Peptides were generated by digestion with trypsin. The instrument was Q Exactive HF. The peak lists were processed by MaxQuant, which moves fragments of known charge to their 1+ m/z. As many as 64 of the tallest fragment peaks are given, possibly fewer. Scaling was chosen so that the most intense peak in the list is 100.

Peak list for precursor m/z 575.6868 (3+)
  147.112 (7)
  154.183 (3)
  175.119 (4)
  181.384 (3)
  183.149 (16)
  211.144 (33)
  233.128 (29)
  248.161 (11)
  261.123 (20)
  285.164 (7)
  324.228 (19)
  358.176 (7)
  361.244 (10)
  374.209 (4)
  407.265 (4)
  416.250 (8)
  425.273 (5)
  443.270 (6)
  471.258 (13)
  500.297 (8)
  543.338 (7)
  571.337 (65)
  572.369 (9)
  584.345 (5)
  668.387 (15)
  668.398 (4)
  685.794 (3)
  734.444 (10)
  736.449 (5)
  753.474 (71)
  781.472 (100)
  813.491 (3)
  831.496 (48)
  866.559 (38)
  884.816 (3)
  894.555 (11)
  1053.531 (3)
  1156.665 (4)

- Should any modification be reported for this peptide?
  No, nothing to report.

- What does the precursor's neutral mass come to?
  1724.039 Da; that is (m/z − 1.00728) times 3.

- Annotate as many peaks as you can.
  [(147.112, "y(1) +K"), (248.161, "y(2) +T"), (361.244, "y(3) +I"), (734.444, "y(6) +YPL"), (831.496, "y(7) +P"), (416.250, "y(7)++"), (500.297, "b(4)"), (571.337, "b(5) +A"), (668.387, "b(6) +P"), (781.472, "b(7) +L"), (894.555, "b(8) +I"), (813.491, "y(7)-H2O"), (543.338, "a(5)"), (753.474, "a(7)"), (866.559, "a(8)"), (183.149, "internal-PL-CO"), (211.144, "internal-PL"), (233.128, "internal-PY-CO"), (261.123, "internal-PY"), (324.228, "internal-PLI"), (358.176, "internal-PYP"), (374.209, "internal-IPY"), (425.273, "internal-PLIT"), (471.258, "internal-IPYP"), (584.345, "internal-PLIPY")]

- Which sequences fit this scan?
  {"RFPVAPLIPYPLITK": "99%"}

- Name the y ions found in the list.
  y1, y2, y3, y6 and y7.

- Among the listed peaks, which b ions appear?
  b4, b5, b6, b7 and b8.

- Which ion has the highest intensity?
  The m/z 781.472 peak is b(7), meaning the first 7 residues (RFPVAPL), charge 1+.